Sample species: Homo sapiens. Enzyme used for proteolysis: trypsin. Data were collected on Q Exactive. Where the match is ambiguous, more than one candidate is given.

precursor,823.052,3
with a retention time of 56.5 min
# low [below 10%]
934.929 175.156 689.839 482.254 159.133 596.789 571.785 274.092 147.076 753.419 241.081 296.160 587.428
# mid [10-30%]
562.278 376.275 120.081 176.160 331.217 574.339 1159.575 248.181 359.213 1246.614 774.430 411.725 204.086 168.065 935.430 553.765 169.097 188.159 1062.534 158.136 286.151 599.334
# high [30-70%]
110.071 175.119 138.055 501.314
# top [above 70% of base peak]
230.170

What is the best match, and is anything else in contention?
[TMT6plex]-ETRHS[Phospho]WDSPAFNNDVVQR - 99%

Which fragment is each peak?
y1 = 175.119, y4 = 501.314, y9 = 1062.534, y10 = 1159.575, y11 = 1246.614, b1 = 359.213, b4 = 753.419, y2-17 = 286.151, y10-17(2+) = 571.785, b3-17 = 599.334, b5-98(2+) = 411.725, b7-98(2+) = 562.278, b10-98(2+) = 689.839, b14-98(2+) = 934.929, a1 = 331.217, int PA = 169.097, imm(H) = 110.071, imm(F) = 120.081, cleaved tag = 230.170, b14-98(2+) 13C = 935.430

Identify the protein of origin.
IQ motif and SEC7 domain-containing protein 2 (IQSEC2, Q5JU85), residues 737 to 754.

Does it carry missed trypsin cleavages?
The enzyme failed to cut after R3, giving a count of 1.